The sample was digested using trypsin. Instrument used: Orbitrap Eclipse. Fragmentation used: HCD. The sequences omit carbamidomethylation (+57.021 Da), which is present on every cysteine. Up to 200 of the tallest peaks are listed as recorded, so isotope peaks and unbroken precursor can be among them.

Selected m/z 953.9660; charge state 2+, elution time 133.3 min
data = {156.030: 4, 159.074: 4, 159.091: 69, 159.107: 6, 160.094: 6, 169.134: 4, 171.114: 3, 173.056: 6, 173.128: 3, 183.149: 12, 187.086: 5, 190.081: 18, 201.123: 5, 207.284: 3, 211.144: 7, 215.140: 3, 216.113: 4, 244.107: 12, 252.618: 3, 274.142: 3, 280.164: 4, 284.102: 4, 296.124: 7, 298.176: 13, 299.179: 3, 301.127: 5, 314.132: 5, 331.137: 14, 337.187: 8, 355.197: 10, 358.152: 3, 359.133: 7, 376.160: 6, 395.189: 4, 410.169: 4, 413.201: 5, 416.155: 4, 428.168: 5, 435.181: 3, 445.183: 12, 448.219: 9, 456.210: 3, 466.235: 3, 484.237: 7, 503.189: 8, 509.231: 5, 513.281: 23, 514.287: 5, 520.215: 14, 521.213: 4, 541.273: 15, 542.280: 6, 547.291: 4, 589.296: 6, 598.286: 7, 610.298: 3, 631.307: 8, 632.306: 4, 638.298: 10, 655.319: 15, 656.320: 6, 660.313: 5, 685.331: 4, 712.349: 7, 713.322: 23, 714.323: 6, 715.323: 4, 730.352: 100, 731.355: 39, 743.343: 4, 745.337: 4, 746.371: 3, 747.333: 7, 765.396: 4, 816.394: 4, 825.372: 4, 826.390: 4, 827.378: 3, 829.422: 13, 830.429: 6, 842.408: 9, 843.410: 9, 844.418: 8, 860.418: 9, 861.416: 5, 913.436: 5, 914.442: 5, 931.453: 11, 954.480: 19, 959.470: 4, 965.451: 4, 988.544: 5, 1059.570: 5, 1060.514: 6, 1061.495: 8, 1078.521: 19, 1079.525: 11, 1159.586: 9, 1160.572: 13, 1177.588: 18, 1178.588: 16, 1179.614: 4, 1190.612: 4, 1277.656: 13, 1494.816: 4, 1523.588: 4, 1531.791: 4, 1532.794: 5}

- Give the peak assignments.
  - y2 +NG, 190.081
- y3 +W, 376.160
- y5 +SG, 520.215
- y7 +PI, 730.352
- y8 +V, 829.422
- b2 +IG, 171.114
- b4 +YN, 448.219
- b8, 860.418
- b9 +A, 931.453
- b10 +F, 1078.521
- b11 +V, 1177.588
- b15, 1531.791
- y2-NH3, 173.056
- y3-H2O, 358.152
- y3-NH3, 359.133
- y4-NH3, 416.155
- y5-NH3, 503.189
- y7-H2O, 712.349
- y7-NH3, 713.322
- y9-NH3, 959.470
- b7-H2O, 743.343
- b8-H2O, 842.408
- b9-H2O, 913.436
- b10-H2O, 1060.514
- b10-NH3, 1061.495
- b11-H2O, 1159.586
- b11-NH3, 1160.572
- TV-CO internal, 173.128
- PI-CO internal, 183.149
- TV internal, 201.123
- PI internal, 211.144
- GW-CO internal, 216.113
- GW internal, 244.107
- PIS-H2O internal, 280.164
- PDT-H2O internal, 296.124
- PIS internal, 298.176
- WN internal, 301.127
- PDT internal, 314.132
- PISG internal, 355.197
- PDTV internal, 413.201
- SGWN internal, 445.183
- PDTVA internal, 484.237
- PDTVAF internal, 631.307
- PISGWN internal, 655.319
- immonium W, 159.091
- immonium W isotope, 160.094
- PIS internal isotope, 299.179
- PDTVAF internal isotope, 632.306
- PISGWN internal isotope, 656.320
- y7-NH3 isotope, 714.323
- y7-NH3 2nd isotope, 715.323
- y7 isotope, 731.355
- y8 isotope, 830.429
- b8-H2O isotope, 843.410
- b8-H2O 2nd isotope, 844.418
- b8 isotope, 861.416
- b9-H2O isotope, 914.442
- b10 isotope, 1079.525
- b11 isotope, 1178.588
- b15 isotope, 1532.794

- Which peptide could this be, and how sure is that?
  IGYNPDTVAFVPISGWNG
Confidence: confident, 99%

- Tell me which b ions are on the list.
  b2, b4, b8, b9, b10, b11 and b15.

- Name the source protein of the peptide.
  Elongation factor 1-alpha 1 (EEF1A1, P62629), residues 181 to 198 (shared; other genes: 3).